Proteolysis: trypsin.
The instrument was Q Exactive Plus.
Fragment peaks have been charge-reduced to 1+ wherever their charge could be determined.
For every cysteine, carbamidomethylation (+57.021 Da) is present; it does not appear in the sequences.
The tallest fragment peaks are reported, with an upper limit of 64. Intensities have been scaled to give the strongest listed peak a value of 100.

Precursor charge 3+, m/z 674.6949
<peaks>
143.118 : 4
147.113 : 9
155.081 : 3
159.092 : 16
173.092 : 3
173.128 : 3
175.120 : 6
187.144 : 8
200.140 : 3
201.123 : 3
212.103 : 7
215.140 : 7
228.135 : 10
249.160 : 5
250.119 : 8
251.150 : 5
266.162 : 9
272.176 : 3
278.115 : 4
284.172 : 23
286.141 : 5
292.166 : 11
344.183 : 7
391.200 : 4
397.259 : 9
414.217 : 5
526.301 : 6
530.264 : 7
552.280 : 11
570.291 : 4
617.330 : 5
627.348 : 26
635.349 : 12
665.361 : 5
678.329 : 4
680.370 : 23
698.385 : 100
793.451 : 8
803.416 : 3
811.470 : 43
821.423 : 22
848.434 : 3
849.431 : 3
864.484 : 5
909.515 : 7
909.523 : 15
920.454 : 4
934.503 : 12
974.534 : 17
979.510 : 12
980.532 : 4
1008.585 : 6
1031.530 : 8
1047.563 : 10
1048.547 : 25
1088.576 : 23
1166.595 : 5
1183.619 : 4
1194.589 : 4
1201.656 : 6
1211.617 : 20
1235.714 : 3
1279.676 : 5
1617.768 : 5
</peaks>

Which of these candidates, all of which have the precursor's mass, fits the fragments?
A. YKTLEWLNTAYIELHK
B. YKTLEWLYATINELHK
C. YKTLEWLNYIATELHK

Answer C: YKTLEWLNYIATELHK.

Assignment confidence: 99%
Fragment matches:
y6 698.39
y7 811.47
y5 627.35
b8 1048.55
y9 1088.58
y2 284.17
y6-H2O 680.37
b6 821.42
b9 1211.62
y8 974.53
imm W 159.09
b7 934.50
b2 292.17
int(LN) 228.14
y2-H2O 266.16
y1 147.11
y3 397.26
b8-NH3 1031.53
int(TL-CO) 187.14
int(NY-CO) 250.12
y7-H2O 793.45
int(TL) 215.14
int(TLE) 344.18
int(TLEW) 530.26
y10 1201.66
y4 526.30
int(WLN) 414.22
int(LH) 251.15
b5-H2O 617.33
int(NY) 278.12
b9-NH3 1194.59
a9 1183.62
int(LNY) 391.20
int(AT) 173.09
int(LN-CO) 200.14
int(AT-H2O) 155.08
b6-H2O 803.42